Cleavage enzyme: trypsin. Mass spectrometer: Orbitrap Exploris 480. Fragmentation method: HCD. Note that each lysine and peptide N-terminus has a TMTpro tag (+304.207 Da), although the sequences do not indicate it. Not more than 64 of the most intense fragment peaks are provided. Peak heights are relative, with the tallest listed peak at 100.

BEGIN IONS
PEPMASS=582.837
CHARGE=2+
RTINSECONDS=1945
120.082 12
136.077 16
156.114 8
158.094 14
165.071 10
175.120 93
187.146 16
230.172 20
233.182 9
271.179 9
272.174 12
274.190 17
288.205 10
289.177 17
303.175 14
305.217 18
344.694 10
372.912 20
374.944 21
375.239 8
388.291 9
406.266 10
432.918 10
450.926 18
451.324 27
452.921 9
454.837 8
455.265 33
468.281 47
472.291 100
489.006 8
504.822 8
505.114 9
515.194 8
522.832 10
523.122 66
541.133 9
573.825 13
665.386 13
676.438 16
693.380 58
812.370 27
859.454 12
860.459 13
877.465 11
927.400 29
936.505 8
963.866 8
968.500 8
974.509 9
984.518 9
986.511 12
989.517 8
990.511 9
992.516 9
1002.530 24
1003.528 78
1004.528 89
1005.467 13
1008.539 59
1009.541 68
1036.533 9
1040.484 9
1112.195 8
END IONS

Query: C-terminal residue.
Arginine, symbol R.

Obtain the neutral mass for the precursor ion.
It comes to 1163.659 Da, via (m/z − 1.00728) × 2.

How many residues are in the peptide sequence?
Its length is 8 residues.

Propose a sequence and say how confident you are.
TGTEPSLR (0.98)

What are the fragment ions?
{"175.120": "y1 +R", "288.205": "y2 +L", "375.239": "y3 +S", "472.291": "y4 +P", "406.266": "b1 +T", "693.380": "b4 +GTE", "877.465": "b6 +PS", "158.094": "y1-NH3", "271.179": "y2-NH3", "455.265": "y4-NH3", "859.454": "b6-H2O", "665.386": "a4", "573.825": "precursor-H2O++", "305.217": "cleaved tag", "860.459": "b6-H2O isotope"}

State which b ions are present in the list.
b1, b4 and b6.

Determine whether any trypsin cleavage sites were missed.
No missed cleavages.

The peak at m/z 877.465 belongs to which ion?
The identity of the m/z 877.465 peak is b6: the first 6 residues (TGTEPS), charge 1+.

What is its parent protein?
Alpha-N-acetylneuraminide alpha-2,8-sialyltransferase (St8sia1, Q64687), residues 226 to 233.